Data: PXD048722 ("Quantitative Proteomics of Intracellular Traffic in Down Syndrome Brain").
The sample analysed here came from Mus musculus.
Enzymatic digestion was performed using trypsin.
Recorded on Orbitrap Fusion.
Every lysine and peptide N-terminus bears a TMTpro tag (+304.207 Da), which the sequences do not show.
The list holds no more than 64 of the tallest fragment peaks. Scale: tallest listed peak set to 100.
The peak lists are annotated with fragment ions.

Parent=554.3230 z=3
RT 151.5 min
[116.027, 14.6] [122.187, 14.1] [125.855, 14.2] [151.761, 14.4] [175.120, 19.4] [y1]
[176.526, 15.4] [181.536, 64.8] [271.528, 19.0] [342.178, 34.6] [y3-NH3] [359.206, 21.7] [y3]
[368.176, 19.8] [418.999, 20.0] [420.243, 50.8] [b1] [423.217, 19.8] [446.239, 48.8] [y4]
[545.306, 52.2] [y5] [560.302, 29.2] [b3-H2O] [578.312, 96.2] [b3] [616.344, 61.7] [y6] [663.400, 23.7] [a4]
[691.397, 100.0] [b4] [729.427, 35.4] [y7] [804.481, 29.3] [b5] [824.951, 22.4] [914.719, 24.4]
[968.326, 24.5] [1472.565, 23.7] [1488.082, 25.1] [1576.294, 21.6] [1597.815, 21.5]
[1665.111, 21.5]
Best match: N(deam)GTILQLAVSPSR
Certainty: confident
Could also be: n/a
Calculated mass: 1659.9480 Da
Matched intensity: 60%
Protein: Engulfment and cell motility protein 2 (Elmo2, Q8BHL5)
Protein positions: 71-83
Organism: Mus musculus
Observed mass: 1659.947 Da
Residues whose order the peaks leave open: G2-T3, P11-S12